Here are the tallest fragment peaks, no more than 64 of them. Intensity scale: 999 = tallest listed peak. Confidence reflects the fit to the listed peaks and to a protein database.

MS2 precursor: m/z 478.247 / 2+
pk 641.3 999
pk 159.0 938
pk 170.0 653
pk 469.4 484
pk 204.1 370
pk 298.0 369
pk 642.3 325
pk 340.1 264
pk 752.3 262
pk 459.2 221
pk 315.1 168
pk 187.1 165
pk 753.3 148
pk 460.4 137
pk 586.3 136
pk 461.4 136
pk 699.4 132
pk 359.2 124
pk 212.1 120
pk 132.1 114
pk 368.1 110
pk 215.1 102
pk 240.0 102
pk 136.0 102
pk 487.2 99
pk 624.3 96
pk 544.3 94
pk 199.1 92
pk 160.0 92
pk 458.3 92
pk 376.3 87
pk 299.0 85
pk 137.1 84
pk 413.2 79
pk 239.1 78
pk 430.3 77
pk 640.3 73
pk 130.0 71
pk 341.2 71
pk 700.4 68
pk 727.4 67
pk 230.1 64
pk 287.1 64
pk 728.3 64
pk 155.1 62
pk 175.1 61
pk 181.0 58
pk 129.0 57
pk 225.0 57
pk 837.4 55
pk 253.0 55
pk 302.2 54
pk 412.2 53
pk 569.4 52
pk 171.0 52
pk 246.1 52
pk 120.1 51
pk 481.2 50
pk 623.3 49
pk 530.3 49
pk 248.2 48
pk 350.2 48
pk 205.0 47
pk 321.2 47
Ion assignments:
155.1 y1+
302.2 y2+
430.3 y3+
544.3 y4+
641.3 y5+
321.2 y5++
315.1 b2+
413.2 y3-NH3+
623.3 y5-H2O+
624.3 y5-NH3+
752.3 y6-NH3+
298.0 b2-NH3+
287.1 a2+
469.4 prec-H2O++
120.1 imm. F
642.3 y5+ 13C
753.3 y6-NH3+ 13C
Putative peptide: WQPNQFK[Label:13C(6)15N(2)] - 0.99
Mods: a heavy SILAC label on K7 | Elemental formula: C39[13C]6H62N10[15N]2O11 | Theoretical neutral mass: 954.4803 Da | Intensity explained: 37% | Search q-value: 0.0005 | From protein: NADH-cytochrome b5 reductase 2 (MCR1, P36060) | Organism: Saccharomyces cerevisiae | Measured neutral mass: 954.479 Da | Order taken from the database: W1-Q2

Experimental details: In terms of species, the sample is from Saccharomyces cerevisiae. The study asks whether the conserved aspartic protease Ddi1 helps repair DNA-protein crosslinks in budding yeast. Chromatin from yeast lacking WSS1 and DDI1, complemented with either wild-type DDI1 or the protease-dead ddi1-D220A and treated with hydroxyurea, was compared by SILAC proteomics. Recorded for this sample: material: chromatin fraction. For digestion, trypsin was used. Instrument: Orbitrap Fusion; fragmentation: HCD. Expect fragment mass errors of up to 0.5 m/z.